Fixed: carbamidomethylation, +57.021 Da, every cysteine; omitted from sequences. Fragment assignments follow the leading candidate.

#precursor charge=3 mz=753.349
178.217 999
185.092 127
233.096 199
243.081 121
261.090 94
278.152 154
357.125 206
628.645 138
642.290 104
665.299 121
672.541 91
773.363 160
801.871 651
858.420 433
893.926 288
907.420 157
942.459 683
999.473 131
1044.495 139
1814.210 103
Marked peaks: a2 233.096, b2-H2O 243.081, b2 261.090, y2 278.152, b3-H2O 357.125, y16+++ 628.645, y6 665.299, y12++ 773.363, y13++ 801.871, y14++ 858.420, y15++ 893.926, y7 907.420, y16++ 942.459, y17++ 999.473, y8 1044.495
Peptide: EMNPALGIDCLHK[GG]GTNDMK
P(correct): 0.99
Alternatives: nothing close
Modified residues: a diglycine remnant of ubiquitin on K13 | Monoisotopic mass: 2257.0290 Da | Bond coverage: 10 of 18 | Protein: T-complex protein 1 subunit epsilon (CCT5, P48643) | Residues: 484-502 | Taxon: Homo sapiens | Residues whose order the peaks leave open: E1-M2, I8-L11, G14-D17, M18-K19

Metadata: The sample under study is from Homo sapiens. The proteins had been digested by trypsin. The spectra come from Orbitrap Fusion Lumos, and fragmentation was by HCD.